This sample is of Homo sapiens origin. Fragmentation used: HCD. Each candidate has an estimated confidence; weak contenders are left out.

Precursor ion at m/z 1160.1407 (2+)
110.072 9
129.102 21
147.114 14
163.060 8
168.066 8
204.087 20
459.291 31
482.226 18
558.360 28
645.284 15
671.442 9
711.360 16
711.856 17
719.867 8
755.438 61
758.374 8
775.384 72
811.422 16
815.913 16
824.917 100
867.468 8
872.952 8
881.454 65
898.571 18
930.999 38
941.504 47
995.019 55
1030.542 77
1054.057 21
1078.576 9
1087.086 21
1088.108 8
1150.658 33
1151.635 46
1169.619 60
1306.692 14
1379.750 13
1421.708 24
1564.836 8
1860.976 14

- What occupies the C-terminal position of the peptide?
  Lysine [K].

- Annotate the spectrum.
  y1 = 147.114, y4 = 459.291, y5 = 558.360, y6 = 671.442, y8 = 898.571, y10 = 1150.658, y14 = 1564.836, b7 = 755.438, b9 = 941.504, b11 = 1169.619, b12 = 1306.692, b13 = 1421.708, b13(2+) = 711.360, b14(2+) = 775.384, b15(2+) = 824.917, b16(2+) = 881.454, b17 = 1860.976, b17(2+) = 930.999, b18(2+) = 995.019, b19(2+) = 1030.542, b20(2+) = 1087.086, y1-H2O = 129.102, b15-H2O(2+) = 815.913, b16-NH3(2+) = 872.952, b20-NH3(2+) = 1078.576, prec-NH3(2+) = 1151.635, H immonium = 110.072, b13(2+)+i = 711.856

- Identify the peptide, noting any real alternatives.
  {"RIVITGDADIDHDQVLVQAIK": 0.99}

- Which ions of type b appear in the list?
  b7, b9, b11, b12, b13, b14, b15, b16, b17, b18, b19 and b20.

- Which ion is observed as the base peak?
  m/z 824.917 = b15(2+); the first 15 residues (RIVITGDADIDHDQV), charge 2+.

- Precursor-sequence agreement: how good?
  The expected m/z is 1160.1370, making the error +3.2 ppm.

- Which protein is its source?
  Protein 4.1 (EPB41, P11171), residues 819 to 839.